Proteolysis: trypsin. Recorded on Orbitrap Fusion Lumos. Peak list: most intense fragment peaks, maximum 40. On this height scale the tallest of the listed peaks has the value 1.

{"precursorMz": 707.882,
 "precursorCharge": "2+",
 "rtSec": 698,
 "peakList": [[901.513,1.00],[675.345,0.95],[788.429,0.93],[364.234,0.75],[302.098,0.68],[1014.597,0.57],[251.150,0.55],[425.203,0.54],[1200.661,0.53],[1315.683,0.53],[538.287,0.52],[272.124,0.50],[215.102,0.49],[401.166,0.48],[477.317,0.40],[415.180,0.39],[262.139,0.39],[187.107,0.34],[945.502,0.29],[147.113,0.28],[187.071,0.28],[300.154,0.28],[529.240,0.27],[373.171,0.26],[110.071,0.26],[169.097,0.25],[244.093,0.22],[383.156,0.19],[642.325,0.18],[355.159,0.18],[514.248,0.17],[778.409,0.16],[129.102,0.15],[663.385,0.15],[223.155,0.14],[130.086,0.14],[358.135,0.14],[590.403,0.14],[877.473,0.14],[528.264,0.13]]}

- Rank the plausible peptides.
  VDGEIILHLYDK
ID confidence: confident, 99%

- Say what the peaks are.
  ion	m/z
immonium H	110.071
y1-H2O	129.102
y1-NH3	130.086
y1	147.113
internal GE	187.071
a2	187.107
b2	215.102
internal LH-CO	223.155
internal LH	251.150
y2	262.139
b3	272.124
internal GEI	300.154
internal DGE	302.098
internal ILH	364.234
a4	373.171
b4-H2O	383.156
b4	401.166
internal DGEI	415.180
y3	425.203
internal IILH	477.317
b5	514.248
internal HLYD	529.240
y4	538.287
y5	675.345
y6	788.429
b8	877.473
y7	901.513
y8	1014.597
y10	1200.661
y11	1315.683

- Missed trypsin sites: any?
  None.

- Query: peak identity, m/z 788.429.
  That peak, m/z 788.429, is y6: the last 6 residues (LHLYDK), charge 1+.